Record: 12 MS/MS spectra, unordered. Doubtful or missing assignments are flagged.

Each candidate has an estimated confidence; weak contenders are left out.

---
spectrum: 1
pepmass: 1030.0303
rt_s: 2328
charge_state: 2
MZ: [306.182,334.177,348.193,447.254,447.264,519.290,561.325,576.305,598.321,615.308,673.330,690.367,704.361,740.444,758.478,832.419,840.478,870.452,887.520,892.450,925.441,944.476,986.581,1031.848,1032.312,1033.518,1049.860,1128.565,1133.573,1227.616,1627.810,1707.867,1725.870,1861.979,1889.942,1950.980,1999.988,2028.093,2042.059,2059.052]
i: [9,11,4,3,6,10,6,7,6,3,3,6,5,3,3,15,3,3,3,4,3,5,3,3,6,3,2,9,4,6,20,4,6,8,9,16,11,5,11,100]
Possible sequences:
* (+57.02)-LYLEQQVQFYETIAEK | 0.75
Neutral mass: 2058.046 Da
Assignments: y5 = 561.33, y6 +E = 690.37, y9 +QFY = 1128.57, y10 +V = 1227.62, y14 = 1725.87, b2 +(+57.02)-LY = 334.18, b3 +L = 447.26, b4 +E = 576.31, b5 +Q = 704.36, b6 +Q = 832.42, y14-H2O = 1707.87, a2 = 306.18, precursor = 2059.05

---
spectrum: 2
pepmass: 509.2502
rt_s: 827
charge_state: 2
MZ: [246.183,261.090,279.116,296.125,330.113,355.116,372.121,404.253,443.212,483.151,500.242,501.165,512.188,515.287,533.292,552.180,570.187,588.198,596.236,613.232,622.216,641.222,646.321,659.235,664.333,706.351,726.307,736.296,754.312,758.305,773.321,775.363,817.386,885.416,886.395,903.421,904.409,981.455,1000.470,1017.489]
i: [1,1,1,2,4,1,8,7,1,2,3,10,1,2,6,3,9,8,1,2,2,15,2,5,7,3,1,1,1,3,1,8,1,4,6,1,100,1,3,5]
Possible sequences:
* LQ(-17.03)EMESAVK | 0.75
Neutral mass: 1016.486 Da
Assignments: y2 +VK = 246.18, y4 +SA = 404.25, y5 +E = 533.29, y6 +M = 664.33, y8 +Q(-17.03)E = 904.41, y5-H2O = 515.29, y6-H2O = 646.32, y7-H2O = 775.36, y8-H2O = 886.40, b5-H2O = 596.24, b7-H2O = 754.31, precursor-H2O++ = 500.24, precursor = 1017.49, internal EM = 261.09, internal Q(-17.03)EM = 372.12, internal Q(-17.03)EME = 501.17

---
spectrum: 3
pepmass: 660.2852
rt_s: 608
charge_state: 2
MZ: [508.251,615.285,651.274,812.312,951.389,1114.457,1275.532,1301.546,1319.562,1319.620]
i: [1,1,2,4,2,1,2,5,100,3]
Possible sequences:
* STYRPC(+57.02)C(+57.02)YGR | 0.60
Neutral mass: 1318.556 Da
Assignments: y6 = 812.31, b4 = 508.25, y7-NH3 = 951.39, y8-NH3 = 1114.46, precursor-H2O++ = 651.27, precursor = 1319.56

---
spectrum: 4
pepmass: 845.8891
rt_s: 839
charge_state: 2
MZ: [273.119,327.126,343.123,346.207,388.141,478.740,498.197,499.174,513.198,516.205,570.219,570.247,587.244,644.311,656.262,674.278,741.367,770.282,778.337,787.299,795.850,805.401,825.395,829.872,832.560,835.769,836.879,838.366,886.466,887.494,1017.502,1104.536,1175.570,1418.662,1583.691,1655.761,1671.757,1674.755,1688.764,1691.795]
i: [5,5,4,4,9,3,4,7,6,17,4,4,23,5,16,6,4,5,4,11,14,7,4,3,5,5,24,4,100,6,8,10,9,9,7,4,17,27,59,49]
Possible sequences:
* (+57.02)-NTDQASMPENTVAQK | 0.65
Neutral mass: 1689.764 Da
Assignments: y3 +AQK = 346.21, y8 = 886.47, y9 +M = 1017.50, y10 +S = 1104.54, y11 +A = 1175.57, y13 +DQ = 1418.66, b2 +(+57.02)-NT = 273.12, b3 +D = 388.14, b4 +Q = 516.21, b5 +A = 587.24, b6 +S = 674.28, b4-H2O = 498.20, b4-NH3 = 499.17, b5-NH3 = 570.22, b6-H2O = 656.26, b7-H2O = 787.30, precursor-H2O++ = 836.88

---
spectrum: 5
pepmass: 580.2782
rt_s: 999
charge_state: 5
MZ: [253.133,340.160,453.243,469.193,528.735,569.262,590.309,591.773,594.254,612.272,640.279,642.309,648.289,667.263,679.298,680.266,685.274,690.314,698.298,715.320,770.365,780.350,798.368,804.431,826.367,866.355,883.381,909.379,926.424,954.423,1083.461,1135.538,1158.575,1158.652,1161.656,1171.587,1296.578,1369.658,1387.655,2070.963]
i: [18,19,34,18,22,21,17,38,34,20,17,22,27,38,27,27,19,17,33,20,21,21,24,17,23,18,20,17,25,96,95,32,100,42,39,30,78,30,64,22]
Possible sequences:
* KGC(+57.02)QHSQGAEVNTISEHTETLHLSPH | 0.99
Explained intensity: 61%
Backbone bonds with an ion: 14 of 25
Species: Mus musculus
Neutral mass: 2896.355 Da
Assignments: y2 +PH = 253.13, y3 +S = 340.16, y4 +L = 453.24, y5 +H = 590.31, y7 +TL = 804.43, y10 +HTE = 1171.59, y12 +SE = 1387.66, b6 = 698.30, b7 +Q = 826.37, b8 +G = 883.38, b9 +A = 954.42, b10 +E = 1083.46, b11++ +V = 591.77, b12 +N = 1296.58, y12-H2O = 1369.66, y21-NH3++ = 1135.54, b5-NH3 = 594.25, b8-NH3 = 866.36, b9-NH3++ = 469.19, b12-NH3++ = 640.28, b13-H2O++ = 690.31, a7 = 798.37, a9 = 926.42

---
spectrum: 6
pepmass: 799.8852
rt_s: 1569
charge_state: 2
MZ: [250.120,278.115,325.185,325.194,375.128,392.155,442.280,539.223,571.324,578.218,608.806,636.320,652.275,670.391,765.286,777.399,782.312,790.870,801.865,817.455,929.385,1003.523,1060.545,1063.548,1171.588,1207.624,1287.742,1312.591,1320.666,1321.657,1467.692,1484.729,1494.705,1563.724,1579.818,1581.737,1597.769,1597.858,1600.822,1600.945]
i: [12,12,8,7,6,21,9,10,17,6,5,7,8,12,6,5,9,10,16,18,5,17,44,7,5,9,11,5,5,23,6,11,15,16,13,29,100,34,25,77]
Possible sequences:
* NYNFGGEVVEAMIR | 0.40
Neutral mass: 1597.756 Da
Assignments: y7 = 817.46, y9 +GE = 1003.52, y10 +G = 1060.55, y11 +F = 1207.62, y12 +N = 1321.66, y13 +Y = 1484.73, b2 +NY = 278.12, b3 +N = 392.16, b4 +F = 539.22, b7 +GGE = 782.31, y13-NH3 = 1467.69, b3-NH3 = 375.13, b7-NH3 = 765.29, a2 = 250.12, precursor-H2O++ = 790.87

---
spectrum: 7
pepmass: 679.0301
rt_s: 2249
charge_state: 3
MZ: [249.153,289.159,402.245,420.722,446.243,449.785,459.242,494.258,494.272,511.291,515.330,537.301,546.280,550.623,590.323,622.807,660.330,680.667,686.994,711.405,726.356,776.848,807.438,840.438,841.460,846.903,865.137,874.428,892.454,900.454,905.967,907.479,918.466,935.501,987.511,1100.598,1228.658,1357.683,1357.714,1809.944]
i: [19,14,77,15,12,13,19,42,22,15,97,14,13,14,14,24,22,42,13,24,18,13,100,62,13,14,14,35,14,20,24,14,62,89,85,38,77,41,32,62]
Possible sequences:
* LPDK(+57.02)TVEFLQEYIINR | 0.30
* (+57.02)-LPDKTVEFLQEYIINR | 0.20
* LPD(+57.02)KTVEFLQEYIINR | 0.10
Positional isomers that this scan does not fully resolve.
Neutral mass: 2034.068 Da
Assignments, assuming the first: y2 +NR = 289.16, y3 +I = 402.25, y4 +I = 515.33, y6 +EY = 807.44, y7 +Q = 935.50, b4 = 511.29, b6 +TV = 711.41, b7 +E = 840.44, b7++ = 420.72, b8 +F = 987.51, b8++ = 494.26, b9 +L = 1100.60, b10 +Q = 1228.66, b11 +E = 1357.71, y7-NH3 = 918.47, y7-H2O++ = 459.24

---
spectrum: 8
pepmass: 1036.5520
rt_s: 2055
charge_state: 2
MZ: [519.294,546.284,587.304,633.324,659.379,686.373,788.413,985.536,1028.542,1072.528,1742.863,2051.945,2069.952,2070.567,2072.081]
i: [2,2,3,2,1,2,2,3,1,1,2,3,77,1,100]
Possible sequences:
* SLKEEVGEEAIVELVENGK | 0.90
Explained intensity: 55%
Backbone bonds with an ion: 6 of 18
Species: Mus musculus
Neutral mass: 2071.089 Da
Assignments: y5 = 546.28, y6 +L = 659.38, y7 +E = 788.41, b5 = 587.30, b6 +V = 686.37, b10 = 1072.53, precursor = 2072.08

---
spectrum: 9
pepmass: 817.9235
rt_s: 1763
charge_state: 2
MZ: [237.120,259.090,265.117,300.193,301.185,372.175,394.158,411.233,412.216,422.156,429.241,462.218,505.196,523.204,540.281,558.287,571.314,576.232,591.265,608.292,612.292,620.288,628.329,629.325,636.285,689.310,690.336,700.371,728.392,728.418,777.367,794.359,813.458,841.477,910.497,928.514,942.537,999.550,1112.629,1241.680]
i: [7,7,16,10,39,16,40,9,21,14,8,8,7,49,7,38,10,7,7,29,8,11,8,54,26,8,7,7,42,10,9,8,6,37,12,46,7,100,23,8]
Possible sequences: unidentified
Neutral mass: 1633.832 Da

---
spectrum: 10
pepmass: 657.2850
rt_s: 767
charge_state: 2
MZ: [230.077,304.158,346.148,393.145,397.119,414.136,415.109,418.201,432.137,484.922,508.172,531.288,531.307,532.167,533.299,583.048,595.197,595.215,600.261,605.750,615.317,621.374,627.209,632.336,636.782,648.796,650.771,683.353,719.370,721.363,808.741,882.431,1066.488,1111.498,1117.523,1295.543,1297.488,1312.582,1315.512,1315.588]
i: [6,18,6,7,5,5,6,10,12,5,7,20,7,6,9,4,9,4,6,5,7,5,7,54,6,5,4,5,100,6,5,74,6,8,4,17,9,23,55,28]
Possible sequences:
* SDNN(+0.98)YSTLNER | 0.50
* SDN(+0.98)NYSTLNER | 0.45
Positional isomers that this scan does not fully resolve.
Species: Mus musculus
Neutral mass: 1312.555 Da
Assignments, assuming the first: y2 +ER = 304.16, y3 +N = 418.20, y4 +L = 531.29, y5 +T = 632.34, y6 +S = 719.37, y7 +Y = 882.43, y9 +NN(+0.98) = 1111.50, b4 = 432.14, b5 +Y = 595.20, y5-NH3 = 615.32, b4-NH3 = 415.11, internal DN = 230.08

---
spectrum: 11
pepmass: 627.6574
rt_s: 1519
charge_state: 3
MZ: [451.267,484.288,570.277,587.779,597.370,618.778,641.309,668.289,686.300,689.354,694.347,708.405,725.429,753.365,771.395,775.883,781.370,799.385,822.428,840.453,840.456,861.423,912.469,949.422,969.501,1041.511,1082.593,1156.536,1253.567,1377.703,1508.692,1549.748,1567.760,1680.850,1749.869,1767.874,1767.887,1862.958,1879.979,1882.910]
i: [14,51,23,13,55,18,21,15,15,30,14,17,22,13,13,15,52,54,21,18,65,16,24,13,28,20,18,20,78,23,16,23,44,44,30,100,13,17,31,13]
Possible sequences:
* LTQEQAQLPETSGTHIK | 0.30
Neutral mass: 1879.950 Da
Assignments: y9 = 969.50, y10 +L = 1082.59, y16 = 1767.89, b7 = 799.39, b8 +L = 912.47, y16-H2O = 1749.87, b7-H2O = 781.37, a7 = 771.40

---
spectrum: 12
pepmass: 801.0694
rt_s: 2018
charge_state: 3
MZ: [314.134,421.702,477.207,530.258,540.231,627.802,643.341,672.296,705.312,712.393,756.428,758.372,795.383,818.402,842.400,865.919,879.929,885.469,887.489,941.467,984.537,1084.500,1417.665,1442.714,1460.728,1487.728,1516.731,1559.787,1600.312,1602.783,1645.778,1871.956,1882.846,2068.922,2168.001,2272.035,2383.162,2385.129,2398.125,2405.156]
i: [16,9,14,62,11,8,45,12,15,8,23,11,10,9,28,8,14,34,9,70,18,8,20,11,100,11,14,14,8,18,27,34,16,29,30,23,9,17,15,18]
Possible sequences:
* N(+0.98)NKGEQGLVPTDYVEILPNDGK | 0.45
* NN(+0.98)KGEQGLVPTDYVEILPNDGK | 0.40
Positional isomers that this scan does not fully resolve.
Species: Mus musculus
Neutral mass: 2400.186 Da
Assignments, assuming the first: y5 = 530.26, y6 +L = 643.34, y7 +I = 756.43, y8 +E = 885.47, y9 +V = 984.54, y13 = 1460.73, y14 +V = 1559.79, b6 = 672.30, b8 +GL = 842.40, b8++ = 421.70, b9 +V = 941.47, b12++ +PTD = 627.80, b13 +Y = 1417.67, b14 +V = 1516.73, b15 +E = 1645.78, b16++ +I = 879.93, b17 +L = 1871.96, y13-H2O = 1442.71, internal PTD = 314.13, internal PTDYVE = 705.31

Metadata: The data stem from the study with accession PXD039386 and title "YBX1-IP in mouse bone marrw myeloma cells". Sample origin: Mus musculus. The sample: material: bone marrow myeloma cells; treatment: immunoprecipitation with anti-YBX1 antibody; extract: YBX1 immunoprecipitate, in-gel trypsin digest. The peptides come from proteins digested with trypsin. The spectra come from Q Exactive HF, and fragmentation was by CID.